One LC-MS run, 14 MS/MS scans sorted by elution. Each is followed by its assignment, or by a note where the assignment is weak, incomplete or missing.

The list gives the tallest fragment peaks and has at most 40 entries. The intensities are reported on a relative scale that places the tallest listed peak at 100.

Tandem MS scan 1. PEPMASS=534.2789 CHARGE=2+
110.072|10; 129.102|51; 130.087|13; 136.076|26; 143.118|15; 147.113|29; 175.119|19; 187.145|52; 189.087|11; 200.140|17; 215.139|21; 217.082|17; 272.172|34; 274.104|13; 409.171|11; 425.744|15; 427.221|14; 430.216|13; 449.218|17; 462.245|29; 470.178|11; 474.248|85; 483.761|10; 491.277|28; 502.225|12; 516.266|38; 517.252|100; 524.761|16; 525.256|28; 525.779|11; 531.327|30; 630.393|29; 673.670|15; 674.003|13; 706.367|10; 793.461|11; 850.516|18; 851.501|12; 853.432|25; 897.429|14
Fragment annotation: [(147.113, "y1 +K"), (531.327, "y4 +VER"), (630.393, "y5 +V"), (793.461, "y6 +Y"), (425.744, "y7^2 +G"), (217.082, "b2 +TD"), (274.104, "b3 +G"), (129.102, "y1-H2O"), (130.087, "y1-NH3"), (474.248, "y8-H2O^2"), (189.087, "a2"), (136.076, "immonium Y")]
Peptide call: TDGYVVERK selected as M+1
Posterior probability: 0.90
PTMs: none
Chemical formula: C46H75N13O16
Calculated mass: 1065.5455 Da
Bond coverage: 5 of 8
Protein's organism: Methanococcus maripaludis
Observed mass: 1066.543 Da (M+1 peak)

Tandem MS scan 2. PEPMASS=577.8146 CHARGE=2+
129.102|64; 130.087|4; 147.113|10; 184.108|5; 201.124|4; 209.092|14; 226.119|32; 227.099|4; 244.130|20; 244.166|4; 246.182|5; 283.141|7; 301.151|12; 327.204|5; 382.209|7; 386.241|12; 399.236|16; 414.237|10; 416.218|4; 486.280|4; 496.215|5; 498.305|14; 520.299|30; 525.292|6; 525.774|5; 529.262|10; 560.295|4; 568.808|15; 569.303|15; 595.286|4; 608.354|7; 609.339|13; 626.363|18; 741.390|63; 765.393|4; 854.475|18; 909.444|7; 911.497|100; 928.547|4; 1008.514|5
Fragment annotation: [(147.113, "y1 +K"), (246.182, "y2 +V"), (399.236, "y3 +H(ox)"), (498.305, "y4 +V"), (626.363, "y5 +Q"), (741.390, "y6 +D"), (854.475, "y7 +I"), (911.497, "y8 +G"), (520.299, "y9^2 +K"), (244.130, "b2 +DK"), (301.151, "b3 +G"), (414.237, "b4 +I"), (529.262, "b5 +D"), (909.444, "b8 +QVH(ox)"), (1008.514, "b9 +V"), (129.102, "y1-H2O"), (130.087, "y1-NH3"), (382.209, "y3-NH3"), (609.339, "y5-NH3"), (226.119, "b2-H2O"), (283.141, "b3-H2O"), (386.241, "a4"), (568.808, "parent-H2O^2"), (569.303, "parent-NH3^2"), (496.215, "int DQVH(ox)")]
Peptide call: DKGIDQVH(ox)VK
Posterior probability: 0.90
PTMs: oxidation on H8
Chemical formula: C49H83N15O17
Calculated mass: 1153.6091 Da
Bond coverage: 9 of 9
Protein's organism: Methanococcus maripaludis
Observed mass: 1153.615 Da

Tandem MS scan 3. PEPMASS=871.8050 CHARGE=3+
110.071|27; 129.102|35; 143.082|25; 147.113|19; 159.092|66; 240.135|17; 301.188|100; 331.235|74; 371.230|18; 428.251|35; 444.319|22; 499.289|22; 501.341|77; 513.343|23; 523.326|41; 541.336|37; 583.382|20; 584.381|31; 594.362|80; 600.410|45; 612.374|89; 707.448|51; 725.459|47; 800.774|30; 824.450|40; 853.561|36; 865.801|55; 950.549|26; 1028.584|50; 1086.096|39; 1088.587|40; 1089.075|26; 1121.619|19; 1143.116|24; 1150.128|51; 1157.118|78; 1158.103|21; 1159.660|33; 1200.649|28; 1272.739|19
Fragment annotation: [(147.113, "y1 +K"), (301.188, "y3 +PG"), (950.549, "y18^2"), (1028.584, "y20^2 +GV"), (1086.096, "y21^2 +D"), (1121.619, "y22^2 +A"), (1150.128, "y23^2 +G"), (1200.649, "y24^2 +T"), (800.774, "y24^3"), (824.450, "y25^3 +A"), (143.082, "b2 +AA"), (1088.587, "b23^2"), (1157.118, "b24^2 +H"), (129.102, "y1-H2O"), (865.801, "parent-H2O^3"), (110.071, "immonium H")]
Peptide call: AAATGADGVGLLRAE(me)HMILGTGVHPGK
Posterior probability: 0.20
Alternative assignments: AAATGADGVGLLR(me)AEHMILGTGVHPGK (0.15)
The doubt is over which residue is modified.
Observed mass: 2612.393 Da

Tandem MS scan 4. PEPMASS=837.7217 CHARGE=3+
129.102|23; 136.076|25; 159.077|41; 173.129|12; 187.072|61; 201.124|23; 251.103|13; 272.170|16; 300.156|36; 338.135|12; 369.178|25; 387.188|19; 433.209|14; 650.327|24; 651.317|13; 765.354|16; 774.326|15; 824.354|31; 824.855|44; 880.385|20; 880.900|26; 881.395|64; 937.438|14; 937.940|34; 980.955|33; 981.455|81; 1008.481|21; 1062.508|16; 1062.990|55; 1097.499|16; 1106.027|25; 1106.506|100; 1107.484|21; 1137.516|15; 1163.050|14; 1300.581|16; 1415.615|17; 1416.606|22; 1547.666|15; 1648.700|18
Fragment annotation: [(272.170, "y2 +PR"), (650.327, "y5 +YNT"), (765.354, "y6 +D"), (880.385, "y7 +D"), (1008.481, "y8 +K"), (1137.516, "y9 +E"), (1300.581, "y10 +Y"), (1415.615, "y11 +D"), (824.354, "y13^2 +TM"), (880.900, "y14^2 +L"), (937.438, "y15^2 +L"), (980.955, "y16^2 +S"), (187.072, "b2 +DA"), (300.156, "b3 +L"), (387.188, "b4 +S"), (1097.499, "y18-NH3^2"), (369.178, "b4-H2O"), (159.077, "a2"), (173.129, "int LS-CO"), (201.124, "int LS"), (251.103, "int SY"), (338.135, "int SYS"), (136.076, "immonium Y"), (824.855, "y13^2+i"), (881.395, "y14^2+i"), (937.940, "y15^2+i"), (981.455, "y16^2+i"), (1416.606, "y11+i")]
Peptide call: DALSYSLLTMDYEKDDYNTPR selected as M+1
Posterior probability: 0.99
PTMs: none
Chemical formula: C109H164N26O40S
Calculated mass: 2509.1319 Da
Bond coverage: 15 of 20
Protein's organism: Methanococcus maripaludis
Observed mass: 2510.143 Da (M+1 peak)

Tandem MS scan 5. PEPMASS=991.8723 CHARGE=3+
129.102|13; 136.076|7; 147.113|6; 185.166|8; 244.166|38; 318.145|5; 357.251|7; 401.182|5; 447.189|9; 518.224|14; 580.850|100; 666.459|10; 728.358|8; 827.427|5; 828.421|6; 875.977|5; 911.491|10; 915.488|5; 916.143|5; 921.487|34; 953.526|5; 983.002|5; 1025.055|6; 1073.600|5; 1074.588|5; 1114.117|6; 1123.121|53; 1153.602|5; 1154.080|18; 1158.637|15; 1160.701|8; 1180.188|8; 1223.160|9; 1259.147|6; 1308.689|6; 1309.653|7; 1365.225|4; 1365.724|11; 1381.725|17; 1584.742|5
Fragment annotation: [(147.113, "y1 +K"), (244.166, "y2 +P"), (357.251, "y3 +I"), (666.459, "y6 +PLV"), (728.358, "b7"), (827.427, "b8 +V"), (129.102, "y1-H2O"), (915.488, "y17-NH3^2"), (1114.117, "y22-NH3^2"), (136.076, "immonium Y")]
Peptide call: DAGENKIVVAAGYADAYRVGAVDPLVIPK selected as M+2
Posterior probability: 0.55
Observed mass: 2972.595 Da (M+2 peak)

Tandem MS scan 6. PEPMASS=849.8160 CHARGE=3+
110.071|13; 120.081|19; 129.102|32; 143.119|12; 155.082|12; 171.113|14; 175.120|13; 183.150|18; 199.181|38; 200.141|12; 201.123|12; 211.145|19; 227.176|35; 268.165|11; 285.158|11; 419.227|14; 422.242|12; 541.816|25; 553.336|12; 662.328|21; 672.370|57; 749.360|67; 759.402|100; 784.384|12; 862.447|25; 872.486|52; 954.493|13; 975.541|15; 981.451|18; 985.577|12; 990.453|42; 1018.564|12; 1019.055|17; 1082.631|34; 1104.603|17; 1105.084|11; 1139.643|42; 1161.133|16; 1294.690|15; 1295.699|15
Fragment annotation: [(175.120, "y1 +R"), (672.370, "y6"), (759.402, "y7 +S"), (872.486, "y8 +I"), (985.577, "y9 +L"), (1082.631, "y10 +P"), (541.816, "y10^2"), (1139.643, "y11 +G"), (1018.564, "y19^2"), (227.176, "b2 +LI"), (199.181, "a2"), (143.119, "int LG-CO"), (155.082, "int GP"), (171.113, "int LG"), (183.150, "int PL-CO"), (201.123, "int IS"), (211.145, "int PL"), (268.165, "int IGP"), (285.158, "int LGN")]
Peptide call: LILGNPLDKNTDIGPLISPESALR selected as M+1
Posterior probability: 0.70
Alternative assignments: LILGNPLDKN(deam)TDIGPLISPESALR (0.10); LILGN(deam)PLDKNTDIGPLISPESALR (0.05)
Deamidation and a 13C precursor both add about 1 Da.
Protein's organism: Methanococcus maripaludis
Observed mass: 2546.426 Da (M+1 peak)

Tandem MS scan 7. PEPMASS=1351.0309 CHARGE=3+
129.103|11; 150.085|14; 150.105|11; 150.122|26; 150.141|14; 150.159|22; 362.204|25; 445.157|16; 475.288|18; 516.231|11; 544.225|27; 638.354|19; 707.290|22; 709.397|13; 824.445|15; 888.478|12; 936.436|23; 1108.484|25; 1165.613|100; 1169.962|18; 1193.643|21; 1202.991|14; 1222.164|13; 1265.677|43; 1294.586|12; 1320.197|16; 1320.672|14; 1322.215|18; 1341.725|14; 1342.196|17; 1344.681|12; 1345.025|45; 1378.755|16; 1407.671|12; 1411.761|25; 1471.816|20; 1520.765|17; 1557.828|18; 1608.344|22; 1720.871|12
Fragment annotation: [(362.204, "y4"), (475.288, "y5 +I"), (638.354, "y6 +Y"), (709.397, "y7 +A"), (1193.643, "y12"), (1411.761, "y14 +AF"), (824.445, "y16^2 +HV"), (888.478, "y18^2 +AG"), (1165.613, "y23^2"), (1222.164, "y24^2 +I"), (1265.677, "y25^2 +S"), (1322.215, "y26^2 +I"), (1378.755, "y27^2 +L"), (1471.816, "y29^2 +SV"), (1557.828, "y31^2 +GD"), (1608.344, "y32^2 +T"), (445.157, "b4"), (544.225, "b5 +V"), (707.290, "b6 +Y"), (936.436, "b8 +KT"), (1108.484, "b10 +GD"), (1294.586, "b12 +SV"), (1407.671, "b13 +L"), (1520.765, "b14 +I"), (1720.871, "b16 +SI"), (129.103, "y1-H2O"), (516.231, "a5"), (1344.681, "parent-H2O^3"), (1345.025, "parent-NH3^3")]
Peptide call: AEEDVYKTGDSVLISIPEQSIAGHVAFGEGKLAYITGGK selected as M+1
Posterior probability: 0.99
PTMs: none
Chemical formula: C181H285N45O60
Calculated mass: 4049.0633 Da
Bond coverage: 19 of 38
Protein's organism: Methanococcus maripaludis
Observed mass: 4050.071 Da (M+1 peak)

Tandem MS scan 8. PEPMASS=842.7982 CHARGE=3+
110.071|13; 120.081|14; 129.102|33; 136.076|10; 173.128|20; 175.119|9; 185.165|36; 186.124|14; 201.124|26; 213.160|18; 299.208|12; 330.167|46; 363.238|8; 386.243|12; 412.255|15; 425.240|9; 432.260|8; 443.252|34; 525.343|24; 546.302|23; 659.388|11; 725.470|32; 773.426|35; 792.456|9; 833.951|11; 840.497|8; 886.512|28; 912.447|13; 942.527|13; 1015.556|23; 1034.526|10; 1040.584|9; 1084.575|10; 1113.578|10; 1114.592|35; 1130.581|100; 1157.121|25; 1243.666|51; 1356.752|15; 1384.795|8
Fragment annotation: [(1384.795, "y12"), (942.527, "y17^2"), (1113.578, "y20^2 +DNL"), (1157.121, "y21^2 +S"), (213.160, "b2 +IV"), (833.951, "b16^2"), (129.102, "y1-H2O"), (840.497, "y15-H2O^2"), (185.165, "a2")]
Peptide call: IVSDNLDADVVLINKGEDLEILK selected as M+1
Posterior probability: 0.60
Observed mass: 2525.373 Da (M+1 peak)

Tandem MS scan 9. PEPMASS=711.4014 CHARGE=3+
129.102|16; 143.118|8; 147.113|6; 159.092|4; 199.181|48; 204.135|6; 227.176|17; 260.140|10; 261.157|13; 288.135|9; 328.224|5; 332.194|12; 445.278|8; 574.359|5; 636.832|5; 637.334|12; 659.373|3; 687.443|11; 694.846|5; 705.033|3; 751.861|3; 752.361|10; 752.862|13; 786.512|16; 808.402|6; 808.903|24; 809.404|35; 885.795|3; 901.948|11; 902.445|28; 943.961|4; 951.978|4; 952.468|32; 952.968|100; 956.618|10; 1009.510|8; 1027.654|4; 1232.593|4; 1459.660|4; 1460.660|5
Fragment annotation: [(147.113, "y1 +K"), (574.359, "y5"), (687.443, "y6 +L"), (786.512, "y7 +V"), (956.618, "y9 +GI"), (1027.654, "y10 +A"), (1232.593, "b13"), (129.102, "a2")]
Peptide call: GVIDKNGFGSEAGIVLNTLVK selected as M+1
Posterior probability: 0.90
PTMs: none
Chemical formula: C95H159N25O30
Calculated mass: 2130.1685 Da
Bond coverage: 7 of 20
Protein's organism: Methanococcus maripaludis
Observed mass: 2131.182 Da (M+1 peak)

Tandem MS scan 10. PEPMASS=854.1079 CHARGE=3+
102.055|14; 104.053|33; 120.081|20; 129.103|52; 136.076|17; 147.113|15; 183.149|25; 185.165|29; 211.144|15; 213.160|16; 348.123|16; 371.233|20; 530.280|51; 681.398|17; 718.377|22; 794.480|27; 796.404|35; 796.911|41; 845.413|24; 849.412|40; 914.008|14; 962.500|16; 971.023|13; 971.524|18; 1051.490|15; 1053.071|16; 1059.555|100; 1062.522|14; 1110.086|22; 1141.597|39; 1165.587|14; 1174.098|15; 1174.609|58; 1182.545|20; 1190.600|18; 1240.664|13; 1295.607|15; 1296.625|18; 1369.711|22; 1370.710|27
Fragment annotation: [(147.113, "y1 +K"), (718.377, "y7"), (849.412, "y8 +M"), (962.500, "y9 +I"), (1059.555, "y10 +P"), (530.280, "y10^2"), (1190.600, "y11 +M"), (371.233, "b3 +KLE"), (681.398, "b6 +PNV"), (794.480, "b7 +I"), (1141.597, "b10 +TMD"), (1240.664, "b11 +V"), (1369.711, "b12 +E"), (129.103, "y1-H2O"), (183.149, "int PI-CO"), (185.165, "int VI-CO"), (211.144, "int PI"), (213.160, "int VI"), (348.123, "int TMD"), (102.055, "immonium E"), (104.053, "immonium M"), (1370.710, "b12+i")]
Peptide call: KLEPNVITMDVEMPIMNGIDATK selected as M+1
Posterior probability: 0.99
PTMs: none
Chemical formula: C110H187N27O36S3
Calculated mass: 2558.2794 Da
Bond coverage: 11 of 22
Protein's organism: Methanococcus maripaludis
Observed mass: 2559.302 Da (M+1 peak)

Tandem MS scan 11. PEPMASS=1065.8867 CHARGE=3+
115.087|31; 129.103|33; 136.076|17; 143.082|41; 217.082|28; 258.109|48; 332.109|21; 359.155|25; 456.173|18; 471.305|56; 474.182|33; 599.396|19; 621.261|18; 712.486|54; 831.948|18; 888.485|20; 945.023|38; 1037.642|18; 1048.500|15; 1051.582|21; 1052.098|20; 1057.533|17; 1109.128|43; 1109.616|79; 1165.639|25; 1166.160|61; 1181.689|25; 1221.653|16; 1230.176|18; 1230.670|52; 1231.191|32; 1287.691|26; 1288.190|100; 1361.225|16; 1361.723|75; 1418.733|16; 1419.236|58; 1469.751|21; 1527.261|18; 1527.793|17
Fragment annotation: [(471.305, "y4"), (599.396, "y5 +K"), (712.486, "y6 +I"), (1037.642, "y9 +PLD"), (1181.689, "y11 +GS"), (1051.582, "y19^2"), (1109.128, "y20^2 +D"), (1165.639, "y21^2 +I"), (1230.176, "y22^2 +E"), (1287.691, "y23^2 +D"), (1361.225, "y24^2 +F"), (1418.733, "y25^2 +D"), (143.082, "b2 +AA"), (258.109, "b3 +D"), (359.155, "b4 +T"), (474.182, "b5 +D"), (621.261, "b6 +F"), (129.103, "y1-H2O"), (1221.653, "y22-NH3^2"), (456.173, "b5-H2O"), (115.087, "a2"), (217.082, "int DT"), (332.109, "int DTD"), (136.076, "immonium Y"), (1230.670, "y22^2+i"), (1288.190, "y23^2+i"), (1361.723, "y24^2+i"), (1419.236, "y25^2+i")]
Peptide call: AADTDFDEIDTIIIESTYGSPLDIKPARK selected as M+1
Posterior probability: 0.99
PTMs: none
Chemical formula: C141H224N34O50
Calculated mass: 3193.6031 Da
Bond coverage: 14 of 28
Protein's organism: Methanococcus maripaludis
Observed mass: 3194.638 Da (M+1 peak)

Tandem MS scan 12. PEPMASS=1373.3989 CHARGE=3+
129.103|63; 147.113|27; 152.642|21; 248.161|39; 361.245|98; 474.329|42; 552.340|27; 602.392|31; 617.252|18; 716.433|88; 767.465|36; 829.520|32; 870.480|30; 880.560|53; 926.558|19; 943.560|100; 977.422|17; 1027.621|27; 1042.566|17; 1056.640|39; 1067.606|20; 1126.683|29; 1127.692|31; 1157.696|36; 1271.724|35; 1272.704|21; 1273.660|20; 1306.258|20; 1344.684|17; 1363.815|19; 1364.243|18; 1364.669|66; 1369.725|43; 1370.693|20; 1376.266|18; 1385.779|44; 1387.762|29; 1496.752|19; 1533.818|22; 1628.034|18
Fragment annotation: [(147.113, "y1 +K"), (248.161, "y2 +T"), (361.245, "y3 +L"), (474.329, "y4 +I"), (602.392, "y6 +GA"), (716.433, "y7 +N"), (829.520, "y8 +I"), (943.560, "y9 +N"), (1056.640, "y10 +I"), (1157.696, "y11 +T"), (1271.724, "y12 +N"), (767.465, "b7"), (880.560, "b8 +I"), (1027.621, "b9 +F"), (1126.683, "b10 +V"), (1385.779, "b13 +GDS"), (129.103, "y1-H2O"), (552.340, "int PDLII"), (1127.692, "b10+i")]
Peptide call: VTKPDLIIFVGDSLAGNDAISQAEEFNNTININGAILTK selected as M+2
Posterior probability: 0.65
Alternative assignments: VTKPDLIIFVGDSLAGNDAISQAEEFNN(deam)TININGAILTK selected as M+1 (0.10); VTKPDLIIFVGDSLAGNDAISQAEEFN(deam)NTININGAILTK selected as M+1 (0.10)
Deamidation and a 13C precursor both add about 1 Da.
Protein's organism: Methanococcus maripaludis
Observed mass: 4117.175 Da (M+2 peak)

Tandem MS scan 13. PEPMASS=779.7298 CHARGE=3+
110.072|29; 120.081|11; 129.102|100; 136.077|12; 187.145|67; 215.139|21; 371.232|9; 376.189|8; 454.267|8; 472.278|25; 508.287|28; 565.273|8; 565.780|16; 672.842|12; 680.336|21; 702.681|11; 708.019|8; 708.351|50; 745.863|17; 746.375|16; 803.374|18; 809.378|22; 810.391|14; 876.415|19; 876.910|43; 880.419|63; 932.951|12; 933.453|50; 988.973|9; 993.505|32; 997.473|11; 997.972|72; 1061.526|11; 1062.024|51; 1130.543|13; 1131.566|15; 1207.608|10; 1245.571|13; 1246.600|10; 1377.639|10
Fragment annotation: [(508.287, "y4"), (680.336, "y6 +GD"), (809.378, "y7 +E"), (880.419, "y8 +A"), (993.505, "y9 +L"), (1130.543, "y10 +H"), (565.780, "y10^2"), (1245.571, "y11 +D"), (876.415, "y15^2"), (932.951, "y16^2 +I"), (997.473, "y17^2 +E"), (1061.526, "y18^2 +K"), (708.019, "y18^3"), (215.139, "b2 +TL"), (472.278, "b4 +KE"), (988.973, "y17-NH3^2"), (454.267, "b4-H2O"), (187.145, "a2"), (371.232, "int LKE"), (376.189, "int IFD"), (110.072, "immonium H"), (120.081, "immonium F"), (708.351, "y18^3+i"), (876.910, "y15^2+i"), (933.453, "y16^2+i"), (997.972, "y17^2+i"), (1062.024, "y18^2+i")]
Peptide call: TLKEIFDIMDHLAEGDFSVR selected as M+1
Posterior probability: 0.99
PTMs: none
Chemical formula: C104H162N26O33S
Calculated mass: 2335.1518 Da
Bond coverage: 11 of 19
Protein's organism: Methanococcus maripaludis
Observed mass: 2336.168 Da (M+1 peak)

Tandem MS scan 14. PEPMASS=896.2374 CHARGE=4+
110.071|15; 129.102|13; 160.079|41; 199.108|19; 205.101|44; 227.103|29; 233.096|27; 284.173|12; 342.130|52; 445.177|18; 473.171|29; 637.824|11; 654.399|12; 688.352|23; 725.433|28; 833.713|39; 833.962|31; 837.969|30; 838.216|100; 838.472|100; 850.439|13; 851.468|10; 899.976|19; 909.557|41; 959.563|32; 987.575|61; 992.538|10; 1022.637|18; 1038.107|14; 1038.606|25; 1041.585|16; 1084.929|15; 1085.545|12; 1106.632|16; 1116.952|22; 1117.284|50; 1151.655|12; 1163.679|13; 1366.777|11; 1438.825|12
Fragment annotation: [(284.173, "y2 +HK"), (654.399, "y5 +LKE"), (725.433, "y6 +A"), (909.557, "y8 +AI"), (1022.637, "y9 +I"), (1366.777, "y12 +SEQ"), (987.575, "y19^2"), (1038.107, "y20^2 +T"), (1106.632, "y21^2 +H"), (1438.825, "y27^2"), (959.563, "y27^3"), (1041.585, "y29^3 +DM"), (1116.952, "y31^3 +PE"), (837.969, "y31^4"), (233.096, "b2 +MT"), (129.102, "y1-H2O"), (205.101, "a2"), (342.130, "int PED"), (473.171, "int PEDM"), (110.071, "immonium H"), (838.216, "y31^4+i"), (838.472, "y31^4+2i"), (1038.606, "y20^2+i"), (1117.284, "y31^3+i")]
Peptide call: MTPEDMPIDLILHTPGGLVLASEQIAIALKEHK selected as M+1
Posterior probability: 0.90
PTMs: none
Chemical formula: C160H266N40O48S2
Calculated mass: 3579.9045 Da
Bond coverage: 12 of 32
Protein's organism: Methanococcus maripaludis
Observed mass: 3580.920 Da (M+1 peak)

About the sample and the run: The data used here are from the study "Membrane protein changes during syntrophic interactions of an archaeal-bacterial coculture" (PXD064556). Species listed for the study: Nitratidesulfovibrio vulgaris str. Hildenborough and Methanococcus maripaludis S2. The sample: treatment: monoculture; material: whole cells; medium: CCMA medium, anaerobic, 37 °C; time: stationary phase. Digestion was done with trypsin. The fragmentation method was HCD, and the measurements were made on Orbitrap Exploris 480.